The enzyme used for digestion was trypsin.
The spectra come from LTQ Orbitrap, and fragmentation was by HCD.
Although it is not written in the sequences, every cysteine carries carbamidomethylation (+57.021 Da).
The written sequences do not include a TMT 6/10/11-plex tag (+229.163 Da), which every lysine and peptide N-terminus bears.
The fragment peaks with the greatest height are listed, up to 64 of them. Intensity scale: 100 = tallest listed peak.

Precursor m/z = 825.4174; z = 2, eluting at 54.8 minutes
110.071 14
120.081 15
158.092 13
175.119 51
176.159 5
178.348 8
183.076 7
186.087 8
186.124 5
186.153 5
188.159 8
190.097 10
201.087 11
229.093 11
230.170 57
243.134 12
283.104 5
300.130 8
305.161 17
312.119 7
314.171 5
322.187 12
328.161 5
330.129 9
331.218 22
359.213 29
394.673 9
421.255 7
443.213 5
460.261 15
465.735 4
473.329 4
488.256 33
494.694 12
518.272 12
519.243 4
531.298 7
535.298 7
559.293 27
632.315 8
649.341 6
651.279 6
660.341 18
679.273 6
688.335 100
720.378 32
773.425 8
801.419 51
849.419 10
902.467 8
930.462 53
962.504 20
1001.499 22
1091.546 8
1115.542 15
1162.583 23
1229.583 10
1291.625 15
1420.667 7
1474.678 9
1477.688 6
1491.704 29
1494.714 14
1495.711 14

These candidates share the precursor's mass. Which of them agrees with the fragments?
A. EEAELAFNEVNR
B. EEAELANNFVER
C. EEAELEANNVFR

C. Ion types: b and y; matched: 11 for A, 11 for B and 20 for C.

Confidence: 0.99
Peak assignments: 120.081: imm. F, 158.092: y1-NH3, 175.119: y1, 183.076: int EA-H2O, 186.087: int AN, 201.087: int EA, 229.093: int NN, 230.170: tag ion, 243.134: int EL, 300.130: int ANN, 305.161: y2-NH3, 312.119: int EAE-H2O, 314.171: int AEL, 322.187: y2, 328.161: int NNV, 330.129: int EAE, 331.218: a1, 359.213: b1, 421.255: y3, 443.213: int EAEL, 460.261: a2, 488.256: b2, 518.272: y4-NH3, 531.298: a3, 535.298: y4, 559.293: b3, 632.315: y5-NH3, 649.341: y5, 660.341: a4, 688.335: b4, 720.378: y6, 773.425: a5, 801.419: b5, 849.419: y7, 902.467: a6, 930.462: b6, 962.504: y8, 1001.499: b7, 1091.546: y9, 1115.542: b8, 1162.583: y10, 1229.583: b9, 1291.625: y11